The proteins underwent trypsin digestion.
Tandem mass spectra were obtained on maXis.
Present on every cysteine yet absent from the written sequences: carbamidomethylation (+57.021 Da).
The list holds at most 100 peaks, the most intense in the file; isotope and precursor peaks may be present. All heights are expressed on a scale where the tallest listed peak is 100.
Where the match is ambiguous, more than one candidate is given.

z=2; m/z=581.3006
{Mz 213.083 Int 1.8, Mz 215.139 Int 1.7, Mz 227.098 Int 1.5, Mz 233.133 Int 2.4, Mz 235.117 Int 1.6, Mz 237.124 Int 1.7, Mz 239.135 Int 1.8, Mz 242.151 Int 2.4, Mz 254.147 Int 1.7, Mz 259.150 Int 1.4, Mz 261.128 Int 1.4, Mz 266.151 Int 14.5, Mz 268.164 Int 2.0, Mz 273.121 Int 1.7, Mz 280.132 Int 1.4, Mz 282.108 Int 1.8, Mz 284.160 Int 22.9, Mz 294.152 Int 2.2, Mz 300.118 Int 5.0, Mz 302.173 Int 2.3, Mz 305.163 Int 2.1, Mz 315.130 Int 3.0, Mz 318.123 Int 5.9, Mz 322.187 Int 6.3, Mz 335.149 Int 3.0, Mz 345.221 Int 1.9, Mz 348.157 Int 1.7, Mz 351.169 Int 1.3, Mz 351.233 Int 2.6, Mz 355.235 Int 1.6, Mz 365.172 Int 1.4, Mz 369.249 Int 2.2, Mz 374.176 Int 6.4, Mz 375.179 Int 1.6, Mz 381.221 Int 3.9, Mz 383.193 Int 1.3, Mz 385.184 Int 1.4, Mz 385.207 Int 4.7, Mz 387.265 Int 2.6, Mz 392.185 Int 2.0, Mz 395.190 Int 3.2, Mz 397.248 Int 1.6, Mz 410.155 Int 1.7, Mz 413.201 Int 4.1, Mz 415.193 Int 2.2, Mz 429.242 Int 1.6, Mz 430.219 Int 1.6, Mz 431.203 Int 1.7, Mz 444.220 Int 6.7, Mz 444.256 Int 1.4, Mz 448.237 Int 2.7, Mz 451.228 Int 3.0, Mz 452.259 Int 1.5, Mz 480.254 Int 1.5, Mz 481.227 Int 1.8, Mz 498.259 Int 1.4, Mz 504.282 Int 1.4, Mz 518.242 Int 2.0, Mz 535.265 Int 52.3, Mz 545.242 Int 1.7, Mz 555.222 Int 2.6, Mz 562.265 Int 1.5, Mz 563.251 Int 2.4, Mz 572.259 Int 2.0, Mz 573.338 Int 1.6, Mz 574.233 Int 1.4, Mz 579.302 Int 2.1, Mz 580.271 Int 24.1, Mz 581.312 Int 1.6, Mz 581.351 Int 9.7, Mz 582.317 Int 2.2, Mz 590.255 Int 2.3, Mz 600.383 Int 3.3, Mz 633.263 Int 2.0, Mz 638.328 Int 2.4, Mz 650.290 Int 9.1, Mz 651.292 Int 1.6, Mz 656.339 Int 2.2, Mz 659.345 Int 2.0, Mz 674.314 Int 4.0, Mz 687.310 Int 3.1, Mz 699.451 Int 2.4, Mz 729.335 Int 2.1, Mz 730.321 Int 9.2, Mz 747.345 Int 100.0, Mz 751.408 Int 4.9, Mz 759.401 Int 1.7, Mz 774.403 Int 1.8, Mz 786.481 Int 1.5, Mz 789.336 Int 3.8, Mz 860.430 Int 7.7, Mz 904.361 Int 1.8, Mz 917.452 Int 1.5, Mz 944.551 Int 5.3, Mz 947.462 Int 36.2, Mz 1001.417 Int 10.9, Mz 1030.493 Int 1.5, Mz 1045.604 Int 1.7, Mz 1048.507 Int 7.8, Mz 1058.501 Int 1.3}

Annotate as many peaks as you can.
335.15 [y2] | 448.24 [y3] | 535.27 [y4] | 650.29 [y5] | 747.35 [y6] | 374.18 [y6++] | 860.43 [y7] | 947.46 [y8] | 1048.51 [y9] | 215.14 [b2] | 302.17 [b3] | 318.12 [y2-NH3] | 430.22 [y3-H2O] | 431.20 [y3-NH3] | 518.24 [y4-NH3] | 633.26 [y5-NH3] | 729.34 [y6-H2O] | 730.32 [y6-NH3] | 365.17 [y6-H2O++] | 1030.49 [y9-H2O] | 284.16 [b3-H2O] | 397.25 [b4-H2O] | 282.11 [internal-PDS-H2O] | 300.12 [internal-PDS] | 413.20 [internal-SLPD] | 651.29 [y5 isotope]

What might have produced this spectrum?
LTSLPDSICR
Confidence in the match: 99%
Probable co-eluting peptide: M(+15.99)LAGLLKPDDTEGPDR, charge 3, m/z 581.96; its peaks: 261.13 [b2] | 444.22 [y4] | 674.31 [y6] | 789.34 [y7] | 904.36 [y8] | 1001.42 [y9]